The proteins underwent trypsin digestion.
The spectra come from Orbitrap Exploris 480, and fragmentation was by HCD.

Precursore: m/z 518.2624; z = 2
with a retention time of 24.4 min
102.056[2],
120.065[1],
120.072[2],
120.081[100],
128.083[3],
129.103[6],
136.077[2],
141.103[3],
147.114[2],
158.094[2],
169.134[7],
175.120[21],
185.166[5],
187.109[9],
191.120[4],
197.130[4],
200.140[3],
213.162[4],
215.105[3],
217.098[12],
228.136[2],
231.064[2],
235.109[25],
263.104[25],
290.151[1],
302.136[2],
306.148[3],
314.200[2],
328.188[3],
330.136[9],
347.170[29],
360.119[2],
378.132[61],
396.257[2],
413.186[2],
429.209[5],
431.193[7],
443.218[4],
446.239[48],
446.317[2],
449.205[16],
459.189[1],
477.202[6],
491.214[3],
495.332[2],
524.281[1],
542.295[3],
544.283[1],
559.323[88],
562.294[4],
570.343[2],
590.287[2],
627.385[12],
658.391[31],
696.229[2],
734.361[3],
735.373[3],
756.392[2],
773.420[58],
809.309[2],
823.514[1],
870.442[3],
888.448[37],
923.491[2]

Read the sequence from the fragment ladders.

Precursor at m/z 518.2624 and 2+, hence neutral mass 1034.510 Da.

y series from the C-terminal end, starting value H2O + H+ (19.018):
y1 175.120: +156.102 = R
y2 290.151: +115.031 = D
y3 347.170: +57.019 = G
y4 446.239: +99.069 = V
y5 559.323: +113.084 = L/I
y6 658.391: +99.068 = V
y7 773.420: +115.029 = D
y8 888.448: +115.028 = D
Subtracting the last y ion from MH+: 147.07 = F

b ladder (N-terminus first), start = proton (1.007):
b2 263.104: +262.097 = a gap that fits D + F, or M + M (order open)
b3 378.132: +115.028 = D
b4 477.202: +99.070 = V
b5 590.287: +113.085 = L/I

We match the spectrum to FDDVLVGDR, calculated mass 1034.503 Da. These steps cannot tell L from I.

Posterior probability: 99%
Peak annotations: 120.081 is immonium F | 559.323 is y5 | 378.132 is b3 | 773.420 is y7 | 446.239 is y4 | 888.448 is y8 | 658.391 is y6 | 347.170 is y3 | 263.104 is b2 | 235.109 is a2 | 175.120 is y1 | 449.205 is a4 | 187.109 is int DV-CO | 477.202 is b4 | 429.209 is y4-NH3 | 185.166 is int VL-CO | 213.162 is int VL | 562.294 is a5 | 443.218 is int DDVL | 328.188 is int DVL | 215.105 is int DV | 870.442 is y8-H2O | 542.295 is y5-NH3 | 590.287 is b5 | 756.392 is y7-NH3 | 158.094 is y1-NH3 | 360.119 is b3-H2O | 231.064 is int DD | 290.151 is y2 | 459.189 is b4-H2O